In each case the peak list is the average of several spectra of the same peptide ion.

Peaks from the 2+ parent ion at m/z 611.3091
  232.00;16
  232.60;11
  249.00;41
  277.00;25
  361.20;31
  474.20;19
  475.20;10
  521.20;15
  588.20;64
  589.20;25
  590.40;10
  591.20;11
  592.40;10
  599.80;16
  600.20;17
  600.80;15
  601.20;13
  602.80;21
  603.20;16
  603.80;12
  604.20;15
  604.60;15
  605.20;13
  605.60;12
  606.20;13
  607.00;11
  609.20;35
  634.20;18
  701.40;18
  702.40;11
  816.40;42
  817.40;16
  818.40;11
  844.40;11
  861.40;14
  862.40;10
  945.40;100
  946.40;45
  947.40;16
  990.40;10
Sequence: YLEDINIEGR - near certain, 99%
Chemical formula: C53H84N14O19
Intensity explained: 62%
Order taken from the database: Y1-L2, G9-R10
Marked peaks:
232.00  y2
361.20  y3
474.20  y4
588.20  y5
701.40  y6
816.40  y7
945.40  y8
277.00  b2
521.20  b4
634.20  b5
861.40  b7
990.40  b8
844.40  b7-NH3
249.00  a2
589.20  y5 isotope
817.40  y7 isotope
862.40  b7 isotope
946.40  y8 isotope

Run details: The sample was taken from Danio rerio. Fragmentation = CID. MS2 resolution: low (0.5 m/z tolerance).